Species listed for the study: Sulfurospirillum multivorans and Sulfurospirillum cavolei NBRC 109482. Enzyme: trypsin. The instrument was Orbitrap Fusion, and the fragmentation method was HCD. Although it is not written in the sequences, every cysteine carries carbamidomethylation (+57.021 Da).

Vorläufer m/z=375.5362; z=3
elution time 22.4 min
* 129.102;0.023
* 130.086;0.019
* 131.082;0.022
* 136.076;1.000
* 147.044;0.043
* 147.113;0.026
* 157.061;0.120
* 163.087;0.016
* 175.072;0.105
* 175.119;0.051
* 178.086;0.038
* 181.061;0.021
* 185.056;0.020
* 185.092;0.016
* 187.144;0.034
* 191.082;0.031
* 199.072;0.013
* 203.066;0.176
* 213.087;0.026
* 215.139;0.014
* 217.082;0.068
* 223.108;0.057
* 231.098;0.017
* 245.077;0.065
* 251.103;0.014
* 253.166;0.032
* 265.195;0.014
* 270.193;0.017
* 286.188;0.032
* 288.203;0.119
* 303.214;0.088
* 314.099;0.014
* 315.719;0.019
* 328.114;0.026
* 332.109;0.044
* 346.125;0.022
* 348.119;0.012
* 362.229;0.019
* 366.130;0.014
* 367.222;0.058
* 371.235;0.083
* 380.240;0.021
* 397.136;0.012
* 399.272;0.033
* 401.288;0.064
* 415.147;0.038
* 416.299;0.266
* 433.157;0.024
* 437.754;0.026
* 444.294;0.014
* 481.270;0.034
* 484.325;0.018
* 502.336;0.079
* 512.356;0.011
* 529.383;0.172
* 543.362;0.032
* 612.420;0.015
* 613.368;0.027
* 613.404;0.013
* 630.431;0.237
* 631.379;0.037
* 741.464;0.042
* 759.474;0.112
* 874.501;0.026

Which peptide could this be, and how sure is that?
YSDETIIRK
Estimated probability: 99%
Other contenders: n/a

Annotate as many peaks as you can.
136.08 (imm. Y); 416.30 (y3); 630.43 (y5); 203.07 (int(SD)); 529.38 (y4); 759.47 (y6); 175.07 (int(SD-CO)); 303.21 (y2); 371.24 (y6-H2O++); 217.08 (int(DE-CO)); 245.08 (int(DE)); 223.11 (a2); 332.11 (int(SDE)); 741.46 (y6-H2O); 187.14 (int(TI-CO)); 481.27 (y8++); 399.27 (y3-NH3); 286.19 (y2-NH3); 328.11 (int(DET-H2O)); 147.11 (y1); 437.75 (y7++); 874.50 (y7); 213.09 (int(ET-H2O)); 433.16 (int(SDET)); 129.10 (y1-H2O); 346.13 (int(DET)); 380.24 (y6++); 185.06 (int(SD-H2O)); 130.09 (y1-NH3); 315.72 (y5++); 484.33 (int(TIIR)); 231.10 (int(ET)); 270.19 (int(IR)); 612.42 (y5-H2O); 314.10 (int(SDE-H2O)); 251.10 (b2); 215.14 (int(TI)); 265.20 (y4++); 366.13 (b3); 613.40 (y5-NH3); 348.12 (b3-H2O); 512.36 (y4-NH3)

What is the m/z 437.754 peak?
That's y7++ at m/z 437.754, in other words the last 7 residues (DETIIRK), charge 2+.